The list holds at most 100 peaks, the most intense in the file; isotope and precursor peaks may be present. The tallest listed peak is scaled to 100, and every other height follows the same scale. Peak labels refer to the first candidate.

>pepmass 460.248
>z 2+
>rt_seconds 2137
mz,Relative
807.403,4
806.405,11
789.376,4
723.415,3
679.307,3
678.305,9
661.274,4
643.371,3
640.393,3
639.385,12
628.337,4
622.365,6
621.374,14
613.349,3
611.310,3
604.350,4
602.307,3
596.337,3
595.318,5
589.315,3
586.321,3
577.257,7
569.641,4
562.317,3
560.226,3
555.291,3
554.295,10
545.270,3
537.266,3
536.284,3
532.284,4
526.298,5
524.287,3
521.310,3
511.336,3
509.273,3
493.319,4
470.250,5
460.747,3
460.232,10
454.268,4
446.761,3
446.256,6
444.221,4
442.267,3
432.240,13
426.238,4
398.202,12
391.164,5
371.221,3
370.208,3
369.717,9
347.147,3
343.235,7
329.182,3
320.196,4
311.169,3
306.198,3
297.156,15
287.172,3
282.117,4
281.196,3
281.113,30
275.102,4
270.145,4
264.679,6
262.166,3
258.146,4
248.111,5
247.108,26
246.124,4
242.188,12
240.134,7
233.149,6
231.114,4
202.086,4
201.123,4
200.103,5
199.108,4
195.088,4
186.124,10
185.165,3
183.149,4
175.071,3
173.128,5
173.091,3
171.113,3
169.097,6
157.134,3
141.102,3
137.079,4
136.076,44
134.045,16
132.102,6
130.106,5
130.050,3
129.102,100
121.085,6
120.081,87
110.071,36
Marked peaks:
mz,ion
134.045,y1 +D
281.113,y2 +F
577.257,y5 +PAQ
678.305,y6 +T
806.405,y7 +K
242.188,b2 +LK
343.235,b3 +T
639.385,b6 +PAQ
320.196,b6++
391.164,y3-H2O
560.226,y5-NH3
661.274,y6-NH3
789.376,y7-NH3
493.319,b5-H2O
621.374,b6-H2O
622.365,b6-NH3
270.145,int(TPA)
297.156,int(PAQ)
398.202,int(TPAQ)
444.221,int(PAQF)
120.081,immonium F
121.085,immonium F iso1
282.117,y2 iso1
640.393,b6 iso1
679.307,y6 iso1
807.403,y7 iso1
Candidate sequences:
1. LKTPAQFD: 0.98
Calculated monoisotopic mass: 918.4811 Da
Explained intensity: 37%
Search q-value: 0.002
Protein match: Annexin A1 (ANXA1, P04083)
Measured neutral mass: 918.481 Da
Order not fixed by the main ion series: P4-Q6

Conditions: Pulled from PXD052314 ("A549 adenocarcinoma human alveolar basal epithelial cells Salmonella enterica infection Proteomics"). Species in the dataset: Escherichia coli and Homo sapiens. Sample details: strain: A549; material: cells. No protease step here; the peptides were measured undigested. Instrument: Orbitrap Exploris 480, HCD.